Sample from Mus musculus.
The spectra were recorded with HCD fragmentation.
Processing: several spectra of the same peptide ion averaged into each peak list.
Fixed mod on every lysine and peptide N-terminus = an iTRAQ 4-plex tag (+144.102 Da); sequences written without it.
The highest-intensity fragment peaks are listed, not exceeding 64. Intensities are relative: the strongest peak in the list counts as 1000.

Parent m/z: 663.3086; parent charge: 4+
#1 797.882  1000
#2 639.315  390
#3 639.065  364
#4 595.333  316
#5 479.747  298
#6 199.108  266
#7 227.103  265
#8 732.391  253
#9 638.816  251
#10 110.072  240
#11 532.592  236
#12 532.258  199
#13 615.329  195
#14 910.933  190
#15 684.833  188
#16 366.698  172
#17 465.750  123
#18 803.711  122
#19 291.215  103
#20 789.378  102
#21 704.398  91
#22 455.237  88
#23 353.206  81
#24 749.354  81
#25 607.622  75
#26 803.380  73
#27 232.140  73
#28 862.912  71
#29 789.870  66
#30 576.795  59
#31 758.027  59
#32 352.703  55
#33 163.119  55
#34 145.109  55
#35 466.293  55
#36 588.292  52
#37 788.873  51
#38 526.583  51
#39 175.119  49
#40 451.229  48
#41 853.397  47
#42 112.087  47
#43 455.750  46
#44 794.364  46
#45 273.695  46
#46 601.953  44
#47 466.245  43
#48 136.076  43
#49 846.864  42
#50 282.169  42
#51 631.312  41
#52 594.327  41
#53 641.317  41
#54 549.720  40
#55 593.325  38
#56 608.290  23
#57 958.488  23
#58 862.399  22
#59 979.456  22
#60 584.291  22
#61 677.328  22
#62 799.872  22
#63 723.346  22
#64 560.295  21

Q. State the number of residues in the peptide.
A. Its length is 22 residues.

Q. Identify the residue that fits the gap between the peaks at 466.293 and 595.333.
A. A gap of 129.040 fits glutamate (E), residue mass 129.043.

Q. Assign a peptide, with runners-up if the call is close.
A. HALEHPEPESEQNGLERPGS[Phospho]GR
Certainty: 0.99
Alternative assignments: none in contention

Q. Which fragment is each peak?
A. Imm-H 110.07, Imm-R-NH3 112.09, cleaved tag 145.11, y1 175.12, internal PE-CO 199.11, internal PE 227.10, y2 232.14, b1 282.17, b2 353.21, b5++ 366.70, internal ALEH 451.23, y5-H3PO4 455.24, y9-H3PO4++ 455.75, b3 466.29, b7++ 479.75, y11-H3PO4++ 576.80, b4 595.33, precursor-H3PO4++++ 638.82, precursor-H3PO4++++ M+1 639.07, precursor-H3PO4++++ M+2 639.32, y12-H3PO4++ 641.32, y13-H3PO4++ 684.83, a5 704.40, b5 732.39, y14-H3PO4++ 749.35, y15-H3PO4++ 797.88, y15++ 846.86, y16-H3PO4++ 862.40, y17-H3PO4++ 910.93, b7 958.49, y18-H3PO4++ 979.46

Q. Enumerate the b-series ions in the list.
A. b1, b2, b3, b4, b5 and b7.

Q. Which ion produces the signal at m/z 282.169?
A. The signal at m/z 282.169 is annotated b1: the first residue (H), charge 1+.